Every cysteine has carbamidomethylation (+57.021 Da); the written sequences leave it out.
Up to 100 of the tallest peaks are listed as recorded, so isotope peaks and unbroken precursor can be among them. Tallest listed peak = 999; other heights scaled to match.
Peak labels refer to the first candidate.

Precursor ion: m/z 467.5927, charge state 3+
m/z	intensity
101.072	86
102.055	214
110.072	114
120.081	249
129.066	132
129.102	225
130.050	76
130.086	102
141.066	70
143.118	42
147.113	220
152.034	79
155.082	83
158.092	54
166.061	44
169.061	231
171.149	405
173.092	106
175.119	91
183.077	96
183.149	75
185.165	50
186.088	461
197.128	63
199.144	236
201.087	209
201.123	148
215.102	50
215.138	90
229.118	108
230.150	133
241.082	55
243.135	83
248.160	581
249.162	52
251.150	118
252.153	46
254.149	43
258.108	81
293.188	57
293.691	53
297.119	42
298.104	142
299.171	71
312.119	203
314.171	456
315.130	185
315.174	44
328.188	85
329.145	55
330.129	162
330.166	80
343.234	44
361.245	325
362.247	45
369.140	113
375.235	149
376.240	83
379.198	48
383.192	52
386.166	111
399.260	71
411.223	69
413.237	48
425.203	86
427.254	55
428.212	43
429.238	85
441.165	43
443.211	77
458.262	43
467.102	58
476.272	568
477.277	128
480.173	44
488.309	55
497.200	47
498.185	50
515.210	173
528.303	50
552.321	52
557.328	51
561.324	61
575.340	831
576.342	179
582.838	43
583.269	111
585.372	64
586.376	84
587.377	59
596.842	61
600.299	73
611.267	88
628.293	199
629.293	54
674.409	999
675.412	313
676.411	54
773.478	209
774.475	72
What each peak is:
mz,ion
147.113,y1+
248.160,y2+
361.245,y3+
476.272,y4+
575.340,y5+
674.409,y6+
773.478,y7+
186.088,b2+
315.130,b3+
386.166,b4+
515.210,b5+
628.293,b6+
129.102,y1-H2O+
130.086,y1-NH3+
230.150,y2-H2O+
343.234,y3-H2O+
458.262,y4-H2O+
557.328,y5-H2O+
169.061,b2-NH3+
297.119,b3-H2O+
298.104,b3-NH3+
369.140,b4-NH3+
497.200,b5-H2O+
498.185,b5-NH3+
611.267,b6-NH3+
158.092,a2+
600.299,a6+
171.149,internal VV-CO
173.092,internal EA-CO
183.077,internal EA-H2O
197.128,internal LT-H2O
199.144,internal VV
201.087,internal EA
201.123,internal DL-CO
215.102,internal VD
215.138,internal LT
229.118,internal DL
243.135,internal EL
258.108,internal QE
312.119,internal EAE-H2O
314.171,internal AEL
328.188,internal VDL
329.145,internal QEA
330.129,internal EAE
330.166,internal DLT
413.237,internal AELV
427.254,internal VVDL
429.238,internal VDLT
443.211,internal EAEL
101.072,immonium Q
102.055,immonium E
249.162,y2+ M+1
315.174,internal AEL M+1
362.247,y3+ M+1
477.277,y4+ M+1
576.342,y5+ M+1
629.293,b6+ M+1
675.412,y6+ M+1
676.411,y6+ M+2
774.475,y7+ M+1
Candidate: GQEAELVVVDLTK
Estimated probability: 99%
Mods: none
Theoretical neutral mass: 1399.7559 Da
Error: +0.3 ppm
Matched intensity: 78%
Cleavages seen: 11 of 12
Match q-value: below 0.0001
Protein's organism: Myxococcus xanthus
Observed mass: 1399.756 Da
Residues the ladder does not order: G1-Q2

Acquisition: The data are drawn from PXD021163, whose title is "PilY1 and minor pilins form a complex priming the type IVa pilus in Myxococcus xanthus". Source organism: Myxococcus xanthus DK 1622. Sample conditions: strain: DK1622 derivative. The proteins had been digested by trypsin. Acquisition was done on Q Exactive.